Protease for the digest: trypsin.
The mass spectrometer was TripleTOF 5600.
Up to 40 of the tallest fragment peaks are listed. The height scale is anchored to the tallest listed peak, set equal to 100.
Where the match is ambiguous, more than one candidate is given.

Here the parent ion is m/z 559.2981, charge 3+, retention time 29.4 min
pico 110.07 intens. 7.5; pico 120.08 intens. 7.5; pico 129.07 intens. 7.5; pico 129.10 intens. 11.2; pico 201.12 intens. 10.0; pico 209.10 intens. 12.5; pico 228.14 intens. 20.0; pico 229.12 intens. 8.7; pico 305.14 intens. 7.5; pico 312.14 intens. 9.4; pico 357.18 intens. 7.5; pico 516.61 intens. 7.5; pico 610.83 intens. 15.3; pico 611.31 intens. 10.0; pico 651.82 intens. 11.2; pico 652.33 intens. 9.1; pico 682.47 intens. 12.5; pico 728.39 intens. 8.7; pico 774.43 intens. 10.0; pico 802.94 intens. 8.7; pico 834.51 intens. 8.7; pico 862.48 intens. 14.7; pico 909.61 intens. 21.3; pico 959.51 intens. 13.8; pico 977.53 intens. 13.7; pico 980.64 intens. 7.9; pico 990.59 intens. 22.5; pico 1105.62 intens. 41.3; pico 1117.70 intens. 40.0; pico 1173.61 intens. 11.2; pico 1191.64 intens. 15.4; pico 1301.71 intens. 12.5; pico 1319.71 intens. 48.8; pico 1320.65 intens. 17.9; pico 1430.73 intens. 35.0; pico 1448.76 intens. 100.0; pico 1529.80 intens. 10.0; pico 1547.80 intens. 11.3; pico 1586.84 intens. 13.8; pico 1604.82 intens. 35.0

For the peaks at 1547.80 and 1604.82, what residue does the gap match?
The residue mass of glycine (G) is 57.02, which matches the gap of 57.02.

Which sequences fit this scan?
  AGVEVDDRGFIRVDK | very high

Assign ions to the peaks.
120.08 = imm F; 129.07 = b2; 129.10 = y1-H2O; 357.18 = b4; 516.61 = y13^3+; 610.83 = y10^2+; 774.43 = y13^2+; 802.94 = y14^2+; 990.59 = y8; 1105.62 = y9; 1301.71 = y11-H2O; 1319.71 = y11; 1430.73 = y12-H2O; 1448.76 = y12; 1529.80 = b14; 1547.80 = y13; 1586.84 = y14-H2O; 1604.82 = y14